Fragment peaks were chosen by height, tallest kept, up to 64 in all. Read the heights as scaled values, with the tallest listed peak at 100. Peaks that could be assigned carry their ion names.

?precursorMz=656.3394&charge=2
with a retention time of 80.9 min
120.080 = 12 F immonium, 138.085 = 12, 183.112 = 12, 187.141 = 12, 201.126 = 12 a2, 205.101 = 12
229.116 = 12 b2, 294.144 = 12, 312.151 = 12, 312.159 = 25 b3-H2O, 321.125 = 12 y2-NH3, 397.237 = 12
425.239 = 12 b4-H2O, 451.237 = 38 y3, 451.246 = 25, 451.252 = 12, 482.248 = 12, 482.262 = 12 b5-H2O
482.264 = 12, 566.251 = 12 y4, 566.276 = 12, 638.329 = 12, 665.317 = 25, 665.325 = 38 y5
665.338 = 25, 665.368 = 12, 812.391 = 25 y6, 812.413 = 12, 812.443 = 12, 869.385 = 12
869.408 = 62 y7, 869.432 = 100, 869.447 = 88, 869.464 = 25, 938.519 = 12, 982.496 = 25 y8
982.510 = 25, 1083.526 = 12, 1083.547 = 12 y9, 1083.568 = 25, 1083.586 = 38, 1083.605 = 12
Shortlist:
- EVTLGFVDLM[+31.9898]R (85%)
Intensity explained: 34%
Backbone bonds with an ion: 7 of 10
Protein's organism: Chlamydomonas reinhardtii
Residues whose order the peaks leave open: E1-V2, L9-R11

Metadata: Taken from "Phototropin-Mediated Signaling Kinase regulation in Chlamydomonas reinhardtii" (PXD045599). The sample was prepared from Chlamydomonas reinhardtii. Digestion: trypsin. Analysis was carried out on TripleTOF 5600.